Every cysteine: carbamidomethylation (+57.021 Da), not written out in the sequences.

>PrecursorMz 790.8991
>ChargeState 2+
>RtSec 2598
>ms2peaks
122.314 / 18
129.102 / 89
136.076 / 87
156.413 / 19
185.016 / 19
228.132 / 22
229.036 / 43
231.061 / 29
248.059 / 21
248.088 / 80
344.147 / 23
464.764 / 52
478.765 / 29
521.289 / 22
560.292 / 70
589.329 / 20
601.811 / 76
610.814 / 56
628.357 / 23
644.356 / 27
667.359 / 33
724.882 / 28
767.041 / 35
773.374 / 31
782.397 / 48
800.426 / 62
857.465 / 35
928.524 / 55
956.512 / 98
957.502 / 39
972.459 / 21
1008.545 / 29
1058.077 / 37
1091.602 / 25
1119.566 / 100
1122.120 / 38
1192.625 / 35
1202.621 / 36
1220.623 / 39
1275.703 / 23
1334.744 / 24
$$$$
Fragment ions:
248.09  y2
800.43  b7
956.51  b9
478.77  b9²⁺
1119.57  b10
560.29  b10²⁺
1220.62  b11
610.81  b11²⁺
667.36  b12²⁺
231.06  y2-NH3
344.15  y3-NH3
1202.62  b11-H2O
601.81  b11-H2O²⁺
928.52  a9
1192.63  a11
782.40  prec-NH3²⁺
228.13  int LN
136.08  immonium Y
Likeliest peptide: KLRTEGDGVYTLND
Assignment confidence: 90%
Competing matches: none found
Theoretical neutral mass: 1579.7842 Da | Error: -0.3 ppm | Cleavages seen: 5 of 13 | Organism: Homo sapiens

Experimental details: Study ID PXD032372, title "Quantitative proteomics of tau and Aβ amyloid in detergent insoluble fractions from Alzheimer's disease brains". The biological source of the sample is Homo sapiens. Sarkosyl-insoluble pellets from frontal cortex of Alzheimer's disease brains were analysed by quantitative proteomics to measure amyloid-beta and tau peptides and their modifications. All runs are from AD brains; there is no control group. The proteins underwent Lys-N digestion. The fragmentation method was HCD, and the measurements were made on Orbitrap Eclipse.